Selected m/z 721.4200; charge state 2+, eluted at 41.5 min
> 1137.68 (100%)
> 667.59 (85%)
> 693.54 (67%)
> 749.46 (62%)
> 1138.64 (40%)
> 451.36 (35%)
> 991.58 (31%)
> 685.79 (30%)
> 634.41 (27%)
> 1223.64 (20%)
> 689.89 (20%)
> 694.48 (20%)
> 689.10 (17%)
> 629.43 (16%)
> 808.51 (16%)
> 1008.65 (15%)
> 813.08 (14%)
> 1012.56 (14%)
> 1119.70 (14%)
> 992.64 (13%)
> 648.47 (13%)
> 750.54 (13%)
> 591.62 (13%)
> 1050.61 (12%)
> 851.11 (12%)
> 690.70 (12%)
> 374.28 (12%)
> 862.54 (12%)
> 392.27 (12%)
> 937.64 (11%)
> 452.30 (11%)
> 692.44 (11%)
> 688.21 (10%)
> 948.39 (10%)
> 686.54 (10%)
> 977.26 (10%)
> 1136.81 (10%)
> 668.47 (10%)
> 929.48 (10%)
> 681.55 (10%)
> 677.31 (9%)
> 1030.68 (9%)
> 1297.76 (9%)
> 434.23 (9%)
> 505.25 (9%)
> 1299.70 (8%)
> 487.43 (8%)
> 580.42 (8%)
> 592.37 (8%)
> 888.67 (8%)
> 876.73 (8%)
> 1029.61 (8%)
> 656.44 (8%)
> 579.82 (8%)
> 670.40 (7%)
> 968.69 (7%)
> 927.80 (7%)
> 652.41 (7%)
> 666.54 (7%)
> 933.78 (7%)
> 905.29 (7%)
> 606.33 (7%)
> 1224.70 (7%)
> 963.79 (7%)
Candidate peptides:
  [iTRAQ8plex]-SLEDLEK[iTRAQ8plex] 50%
  [iTRAQ8plex]-SIEDIEK[iTRAQ8plex] 50%
Interpreted peaks for the first candidate: 392.27 (b1), 451.36 (y1), 452.30 (y1 isotope), 487.43 (b2-H2O), 505.25 (b2), 580.42 (y2), 606.33 (a3), 634.41 (b3), 693.54 (y3), 694.48 (y3 isotope), 749.46 (b4), 750.54 (b4 isotope), 808.51 (y4), 862.54 (b5), 937.64 (y5), 991.58 (b6), 992.64 (b6 isotope), 1050.61 (y6)

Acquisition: The sample was prepared from Rattus rattus. Sample conditions: material: INS-1E insulinoma cells; strain: INS-1E. Protease for the digest: trypsin. Tandem mass spectra were obtained on LTQ Orbitrap Velos by means of CID fragmentation. Fragments were measured at unit resolution, so match them within 0.5 m/z.